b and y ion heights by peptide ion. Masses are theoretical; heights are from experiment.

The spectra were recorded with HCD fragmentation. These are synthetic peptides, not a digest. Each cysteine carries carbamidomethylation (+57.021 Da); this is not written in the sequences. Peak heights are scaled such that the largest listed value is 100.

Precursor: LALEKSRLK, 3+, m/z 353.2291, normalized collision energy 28
147.113 ... 14 = y1
185.128 ... 23 = b2
260.197 ... 2 = y2
316.216 ... 12 = y5 2+
380.737 ... 15 = y6 2+
399.745 ... 3 = b7 2+
416.298 ... 2 = y3
437.279 ... 49 = y7 2+
472.798 ... 100 = y8 2+
503.330 ... 29 = y4
631.425 ... 36 = y5
760.468 ... 32 = y6
873.552 ... 2 = y7

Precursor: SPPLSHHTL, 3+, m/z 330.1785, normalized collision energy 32
132.102 ... 42 = y1
185.092 ... 42 = b2
233.150 ... 46 = y2
282.145 ... 11 = b3
354.195 ... 9 = y6 2+
370.208 ... 100 = y3
395.229 ... 8 = b4
402.722 ... 24 = y7 2+
507.267 ... 21 = y4
594.299 ... 53 = y5
707.383 ... 38 = y6
804.436 ... 8 = y7

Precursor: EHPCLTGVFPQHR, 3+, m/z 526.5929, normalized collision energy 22
156.593 ... 1 = y2 2+
175.119 ... 3 = y1
267.109 ... 32 = b2
269.148 ... 27 = y4 2+
312.178 ... 2 = y2
342.682 ... 21 = y5 2+
364.162 ... 1 = b3
369.666 ... 2 = b6 2+
392.217 ... 1 = y6 2+
398.176 ... 2 = b7 2+
420.727 ... 4 = y7 2+
440.236 ... 3 = y3
447.711 ... 8 = b8 2+
537.289 ... 75 = y4
607.809 ... 1 = y10 2+
637.276 ... 3 = b5
656.335 ... 100 = y11 2+
684.358 ... 22 = y5
702.330 ... 1 = b12 2+
738.324 ... 2 = b6
783.426 ... 1 = y6
795.345 ... 15 = b7
840.448 ... 6 = y7
894.414 ... 34 = b8
941.495 ... 2 = y8
1041.482 ... 7 = b9
1054.579 ... 1 = y9